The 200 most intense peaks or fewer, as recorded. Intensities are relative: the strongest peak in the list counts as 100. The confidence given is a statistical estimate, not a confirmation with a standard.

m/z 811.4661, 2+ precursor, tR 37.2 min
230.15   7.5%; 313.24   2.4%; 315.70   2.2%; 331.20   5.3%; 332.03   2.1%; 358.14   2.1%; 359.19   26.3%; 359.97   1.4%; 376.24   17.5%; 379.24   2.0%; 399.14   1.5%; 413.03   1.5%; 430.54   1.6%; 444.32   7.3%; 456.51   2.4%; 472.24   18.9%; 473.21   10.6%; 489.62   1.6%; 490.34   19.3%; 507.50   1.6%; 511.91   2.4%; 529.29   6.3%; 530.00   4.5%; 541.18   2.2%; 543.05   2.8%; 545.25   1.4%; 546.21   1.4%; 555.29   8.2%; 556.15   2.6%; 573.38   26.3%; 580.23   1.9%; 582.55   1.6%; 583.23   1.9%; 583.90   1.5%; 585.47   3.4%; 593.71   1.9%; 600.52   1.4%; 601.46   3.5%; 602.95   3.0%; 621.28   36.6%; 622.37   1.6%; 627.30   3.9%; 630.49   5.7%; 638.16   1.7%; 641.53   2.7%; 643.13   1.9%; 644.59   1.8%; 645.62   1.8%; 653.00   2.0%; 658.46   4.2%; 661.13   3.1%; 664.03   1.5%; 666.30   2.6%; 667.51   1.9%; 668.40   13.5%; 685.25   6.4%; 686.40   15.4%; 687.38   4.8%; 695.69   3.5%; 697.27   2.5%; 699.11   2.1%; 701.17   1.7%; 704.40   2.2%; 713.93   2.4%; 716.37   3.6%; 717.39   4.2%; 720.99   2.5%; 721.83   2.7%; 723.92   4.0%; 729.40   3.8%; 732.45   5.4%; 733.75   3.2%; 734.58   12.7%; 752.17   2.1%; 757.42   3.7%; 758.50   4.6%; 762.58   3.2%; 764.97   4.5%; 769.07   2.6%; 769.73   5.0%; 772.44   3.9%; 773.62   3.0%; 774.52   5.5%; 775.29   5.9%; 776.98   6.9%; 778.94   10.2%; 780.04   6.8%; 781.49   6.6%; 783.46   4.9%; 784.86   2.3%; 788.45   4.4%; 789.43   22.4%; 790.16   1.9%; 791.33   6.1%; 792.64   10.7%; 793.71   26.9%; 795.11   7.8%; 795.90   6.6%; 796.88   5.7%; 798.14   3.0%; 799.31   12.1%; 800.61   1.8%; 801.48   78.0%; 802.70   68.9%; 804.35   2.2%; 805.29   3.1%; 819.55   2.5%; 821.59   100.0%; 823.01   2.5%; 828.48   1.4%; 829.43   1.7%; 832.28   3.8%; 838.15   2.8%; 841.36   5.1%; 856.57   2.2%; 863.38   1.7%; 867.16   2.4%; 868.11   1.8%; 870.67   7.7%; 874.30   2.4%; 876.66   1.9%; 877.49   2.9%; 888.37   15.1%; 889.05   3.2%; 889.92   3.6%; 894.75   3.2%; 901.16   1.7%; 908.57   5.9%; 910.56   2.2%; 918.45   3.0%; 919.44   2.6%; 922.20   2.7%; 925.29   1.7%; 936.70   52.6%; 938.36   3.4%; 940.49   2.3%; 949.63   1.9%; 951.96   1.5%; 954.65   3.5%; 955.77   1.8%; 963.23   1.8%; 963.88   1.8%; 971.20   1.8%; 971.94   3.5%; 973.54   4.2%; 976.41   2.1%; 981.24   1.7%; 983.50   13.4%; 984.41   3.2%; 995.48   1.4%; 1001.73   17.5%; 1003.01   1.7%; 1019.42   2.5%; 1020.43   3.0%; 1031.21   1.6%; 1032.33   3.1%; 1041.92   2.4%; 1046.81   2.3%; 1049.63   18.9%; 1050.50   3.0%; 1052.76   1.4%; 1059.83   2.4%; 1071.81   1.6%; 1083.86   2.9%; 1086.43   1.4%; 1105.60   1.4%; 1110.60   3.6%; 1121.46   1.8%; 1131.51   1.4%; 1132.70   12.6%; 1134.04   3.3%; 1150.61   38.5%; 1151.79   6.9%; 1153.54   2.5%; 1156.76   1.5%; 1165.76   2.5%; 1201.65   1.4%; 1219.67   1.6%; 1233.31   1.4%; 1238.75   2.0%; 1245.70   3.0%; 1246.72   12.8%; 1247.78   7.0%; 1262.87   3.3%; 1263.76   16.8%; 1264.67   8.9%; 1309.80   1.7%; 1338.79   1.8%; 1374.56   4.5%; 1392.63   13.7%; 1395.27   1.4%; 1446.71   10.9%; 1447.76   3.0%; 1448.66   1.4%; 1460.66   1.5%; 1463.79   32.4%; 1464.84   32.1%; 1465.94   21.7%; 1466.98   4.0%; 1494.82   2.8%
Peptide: (tmt)-ELTIDSIMNK(tmt) (confidence 99%)
Mods: a TMT 6/10/11-plex tag on the N-terminus and a TMT 6/10/11-plex tag on K10
Calculated mass: 1620.9162 Da
Mass error: +0.9 ppm
Intensity explained: 47%
Cleavages seen: 9 of 9
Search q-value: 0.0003
Protein match: Dual specificity protein kinase TTK (TTK, P33981)
Position in protein: 10-19
Organism: Homo sapiens
Precursor neutral mass: 1620.918 Da
Order taken from the database: none
What each peak is:
y5: 821.59
b5: 801.48
y6: 936.70
y8: 1150.61
y3: 621.28
b3: 573.38
b1: 359.19
y2: 490.34
b2: 472.24
y7: 1049.63
y1: 376.24
b7: 1001.73
y9: 1263.76
b4: 686.40
b6: 888.37
b4-H2O: 668.40
b7-H2O: 983.50
b9: 1246.72
y4: 734.58
b8: 1132.70
y9 13C: 1264.67
b3-H2O: 555.29
a2: 444.32
b9 13C: 1247.78
y8 13C: 1151.79
a1: 331.20
b5-H2O: 783.46
b4 13C: 687.38
y4-NH3: 717.39
a4: 658.46
b7-H2O 13C: 984.41
y7 13C: 1050.50
y9-H2O: 1245.70
b3-H2O 13C: 556.15
y3 13C: 622.37

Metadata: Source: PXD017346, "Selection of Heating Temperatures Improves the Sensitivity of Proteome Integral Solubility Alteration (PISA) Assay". Sample species: Homo sapiens. Lysates reduced (TCEP), alkylated (iodoacetamide), SP3 on-bead Lys-C/trypsin digestion, TMT labelling, pooling, high-pH reversed-phase fractionation into 24 fractions; LC-MS/MS with FAIMS on Orbitrap Fusion. Sample conditions: material: cell line lysate. The peptides result from digestion with trypsin. Instrument and fragmentation method: Orbitrap Fusion, CID. Fragments were measured at unit resolution, so match them within 0.5 m/z.